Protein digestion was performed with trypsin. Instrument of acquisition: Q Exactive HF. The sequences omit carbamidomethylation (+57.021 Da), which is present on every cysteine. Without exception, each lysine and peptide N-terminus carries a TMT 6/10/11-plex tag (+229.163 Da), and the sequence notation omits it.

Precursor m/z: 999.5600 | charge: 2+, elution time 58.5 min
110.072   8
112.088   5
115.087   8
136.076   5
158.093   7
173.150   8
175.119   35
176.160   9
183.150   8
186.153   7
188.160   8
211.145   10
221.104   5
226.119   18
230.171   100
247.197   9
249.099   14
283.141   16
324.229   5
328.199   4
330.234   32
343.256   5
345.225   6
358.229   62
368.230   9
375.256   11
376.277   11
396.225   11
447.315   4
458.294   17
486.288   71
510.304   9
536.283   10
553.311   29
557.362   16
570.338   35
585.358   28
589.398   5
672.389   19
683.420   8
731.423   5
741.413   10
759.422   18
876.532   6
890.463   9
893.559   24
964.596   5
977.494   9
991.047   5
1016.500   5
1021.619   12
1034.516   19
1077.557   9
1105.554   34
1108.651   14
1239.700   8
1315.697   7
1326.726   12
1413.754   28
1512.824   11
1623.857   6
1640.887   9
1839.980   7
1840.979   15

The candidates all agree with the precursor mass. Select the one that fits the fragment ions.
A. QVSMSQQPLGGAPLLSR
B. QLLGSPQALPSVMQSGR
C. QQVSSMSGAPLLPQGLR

Selected: C, QQVSSMSGAPLLPQGLR.

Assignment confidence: 99%
Ions assigned:
  175.119 y1
  345.225 y3
  570.338 y5
  683.420 y6
  893.559 y8
  964.596 y9
  1021.619 y10
  1108.651 y11
  1239.700 y12
  1326.726 y13
  1413.754 y14
  1512.824 y15
  1640.887 y16
  358.229 b1
  486.288 b2
  585.358 b3
  672.389 b4
  759.422 b5
  890.463 b6
  977.494 b7
  1034.516 b8
  1105.554 b9
  1315.697 b11
  158.093 y1-NH3
  328.199 y3-NH3
  553.311 y5-NH3
  876.532 y8-NH3
  1623.857 y16-NH3
  741.413 b5-H2O
  1016.500 b8-H2O
  330.234 a1
  458.294 a2
  557.362 a3
  731.423 a5
  1077.557 a9
  991.047 precursor-NH3²⁺
  183.150 internal-PL-CO
  211.145 internal-PL
  226.119 internal-PQ
  283.141 internal-PQG
  324.229 internal-PLL
  396.225 internal-LPQG
  112.088 R-NH3 immonium
  230.171 tag ion